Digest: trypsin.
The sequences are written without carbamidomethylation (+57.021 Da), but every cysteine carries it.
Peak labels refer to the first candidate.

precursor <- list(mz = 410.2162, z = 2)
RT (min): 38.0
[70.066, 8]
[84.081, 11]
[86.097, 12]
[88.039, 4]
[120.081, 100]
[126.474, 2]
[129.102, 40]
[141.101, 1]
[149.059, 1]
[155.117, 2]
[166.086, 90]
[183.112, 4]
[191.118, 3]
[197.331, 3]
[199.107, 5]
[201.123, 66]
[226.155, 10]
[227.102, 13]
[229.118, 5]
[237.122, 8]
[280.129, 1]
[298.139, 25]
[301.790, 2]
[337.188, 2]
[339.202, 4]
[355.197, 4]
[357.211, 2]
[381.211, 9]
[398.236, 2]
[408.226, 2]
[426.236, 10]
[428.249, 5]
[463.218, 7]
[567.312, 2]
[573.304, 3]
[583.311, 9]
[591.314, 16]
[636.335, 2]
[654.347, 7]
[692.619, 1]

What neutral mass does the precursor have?
Taking the proton mass 1.00728 off the m/z and then multiplying by 2 gives 818.418 Da.

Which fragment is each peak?
166.086,y1 +F
237.122,y2 +A
463.218,y4 +PE
591.314,y5 +K
229.118,b2 +DL
357.211,b3 +K
583.311,b5 +PE
654.347,b6 +A
573.304,y5-H2O
339.202,b3-H2O
636.335,b6-H2O
88.039,a1
201.123,a2
199.107,internal PE-CO
226.155,internal KP
227.102,internal PE
280.129,internal PEA-H2O
298.139,internal PEA
337.188,internal KPE-H2O
355.197,internal KPE
426.236,internal KPEA
70.066,immonium P
84.081,immonium K-NH3
86.097,immonium L/I
120.081,immonium F

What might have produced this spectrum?
DLKPEAF (prob. 85%)

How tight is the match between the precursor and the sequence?
The m/z calculates to 410.2160, so the error is +0.5 ppm.

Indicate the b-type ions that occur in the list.
b2, b3, b5 and b6.

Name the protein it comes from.
Vacuolar aminopeptidase 1 (SMACR_04402, A0A8S8ZKZ4), residues 55 to 61.